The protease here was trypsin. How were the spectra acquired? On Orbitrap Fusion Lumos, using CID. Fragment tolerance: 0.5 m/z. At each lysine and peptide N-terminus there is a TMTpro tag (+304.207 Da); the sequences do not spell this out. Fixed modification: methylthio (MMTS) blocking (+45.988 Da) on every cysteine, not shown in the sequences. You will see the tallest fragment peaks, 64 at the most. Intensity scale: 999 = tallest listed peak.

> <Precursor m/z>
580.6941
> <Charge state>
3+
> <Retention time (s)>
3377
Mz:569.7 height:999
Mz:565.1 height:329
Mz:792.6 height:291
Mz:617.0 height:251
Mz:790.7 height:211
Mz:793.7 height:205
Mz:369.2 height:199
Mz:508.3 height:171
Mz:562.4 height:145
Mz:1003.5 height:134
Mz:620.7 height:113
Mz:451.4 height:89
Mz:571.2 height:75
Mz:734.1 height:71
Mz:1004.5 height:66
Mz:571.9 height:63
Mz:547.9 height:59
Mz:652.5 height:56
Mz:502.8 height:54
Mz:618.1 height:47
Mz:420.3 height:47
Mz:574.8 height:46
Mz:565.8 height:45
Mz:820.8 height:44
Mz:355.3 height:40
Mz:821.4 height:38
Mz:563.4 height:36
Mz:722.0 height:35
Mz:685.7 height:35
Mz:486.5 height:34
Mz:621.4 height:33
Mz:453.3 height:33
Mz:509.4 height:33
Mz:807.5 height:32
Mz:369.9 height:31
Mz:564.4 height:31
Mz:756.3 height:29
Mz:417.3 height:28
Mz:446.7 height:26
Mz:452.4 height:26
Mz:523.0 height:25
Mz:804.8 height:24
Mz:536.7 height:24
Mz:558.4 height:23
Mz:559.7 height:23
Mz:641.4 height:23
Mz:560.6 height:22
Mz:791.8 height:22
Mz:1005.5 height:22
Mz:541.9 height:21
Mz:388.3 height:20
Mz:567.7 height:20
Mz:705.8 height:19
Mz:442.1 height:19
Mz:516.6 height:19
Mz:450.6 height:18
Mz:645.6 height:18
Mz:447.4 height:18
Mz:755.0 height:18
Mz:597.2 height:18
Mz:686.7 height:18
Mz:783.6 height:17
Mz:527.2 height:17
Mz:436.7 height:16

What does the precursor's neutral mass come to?
1739.060 Da = 3 × (m/z − 1.00728).

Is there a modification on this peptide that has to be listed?
No reportable modification.

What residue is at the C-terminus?
R, arginine.

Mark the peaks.
508.3 = y(4); 1003.5 = y(9); 617.0 = b(6)++; 652.5 = b(7)++; 734.1 = b(8)++; 369.2 = y(6)++ or b(1)++; 509.4 = y(4) isotope

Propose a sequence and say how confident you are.
KPAVIDAYVR, 99%

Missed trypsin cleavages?
No missed sites.

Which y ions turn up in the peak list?
y4 and y9.

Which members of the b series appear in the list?
b6, b7 and b8.